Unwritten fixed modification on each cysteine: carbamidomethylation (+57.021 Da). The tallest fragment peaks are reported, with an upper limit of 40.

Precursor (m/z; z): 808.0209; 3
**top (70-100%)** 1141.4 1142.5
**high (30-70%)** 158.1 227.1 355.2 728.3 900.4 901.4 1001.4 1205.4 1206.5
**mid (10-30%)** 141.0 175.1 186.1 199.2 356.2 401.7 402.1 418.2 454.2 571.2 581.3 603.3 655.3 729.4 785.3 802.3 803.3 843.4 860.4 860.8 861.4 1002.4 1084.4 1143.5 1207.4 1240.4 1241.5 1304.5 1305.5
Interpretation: NAPEQVSNM[Oxidation]MVGM[Oxidation]TGDFYKDR 50%; alternatively NAPEQVSNMM[Oxidation]VGM[Oxidation]TGDFYKDR 45%
Protein: Nitroreductase (Tery_2657, Q111H3) | Position in protein: 96-116 | Species: Trichodesmium erythraeum | Measured neutral mass: 2421.041 Da
Interpreted peaks for the first candidate: 175.1 [y1] | 418.2 [y3] | 581.3 [y4] | 728.3 [y5] | 843.4 [y6] | 900.4 [y7] | 1001.4 [y8] | 1205.4 [y10] | 603.3 [y10^2] | 1304.5 [y11] | 186.1 [b2] | 158.1 [a2] | 802.3 [precursor-18^3] | 729.4 [y5 iso1] | 901.4 [y7 iso1] | 1002.4 [y8 iso1] | 1206.5 [y10 iso1] | 1305.5 [y11 iso1]

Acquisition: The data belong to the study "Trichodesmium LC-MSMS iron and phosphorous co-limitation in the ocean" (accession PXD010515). Sampled organism(s): Trichodesmium erythraeum IMS101. The proteins had been digested by trypsin. Measured on Orbitrap Fusion. Fragment masses are of low resolution, good to about 0.5 m/z.